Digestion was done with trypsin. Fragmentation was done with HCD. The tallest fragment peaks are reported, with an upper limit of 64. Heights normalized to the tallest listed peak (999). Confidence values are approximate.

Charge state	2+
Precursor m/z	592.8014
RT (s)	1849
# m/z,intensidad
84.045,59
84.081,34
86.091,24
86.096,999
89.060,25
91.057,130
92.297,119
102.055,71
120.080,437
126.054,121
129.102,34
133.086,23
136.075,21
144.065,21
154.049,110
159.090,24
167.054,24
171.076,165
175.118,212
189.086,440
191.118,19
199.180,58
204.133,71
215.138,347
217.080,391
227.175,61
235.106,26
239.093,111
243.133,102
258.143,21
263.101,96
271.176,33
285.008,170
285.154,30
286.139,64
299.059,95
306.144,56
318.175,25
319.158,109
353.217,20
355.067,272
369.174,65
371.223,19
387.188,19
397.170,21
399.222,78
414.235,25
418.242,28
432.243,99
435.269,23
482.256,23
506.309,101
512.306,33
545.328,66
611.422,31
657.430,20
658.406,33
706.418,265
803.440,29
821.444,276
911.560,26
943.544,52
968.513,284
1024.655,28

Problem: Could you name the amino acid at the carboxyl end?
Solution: Arginine, R.

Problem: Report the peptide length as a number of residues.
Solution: Length: 10 residues.

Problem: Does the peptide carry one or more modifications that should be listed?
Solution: No, none to report.

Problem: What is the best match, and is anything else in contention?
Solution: {"SEFDLSAFLR": 0.99}

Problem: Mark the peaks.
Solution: y1 175.118; y3 435.269; y4 506.309; y6 706.418; y7 821.444; y8 968.513; b2 217.080; y2-NH3 271.176; y3-NH3 418.242; y7-H2O 803.440; a2 189.086; internal-FD-CO 235.106; internal-FD 263.101; internal-SAF 306.144; internal-DLSA 387.188; imm E-H2O 84.045; imm L/I 86.096; imm E 102.055; imm F 120.080

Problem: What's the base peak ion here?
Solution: m/z 86.096 is labelled imm L/I, which refers to the immonium ion of leucine or isoleucine.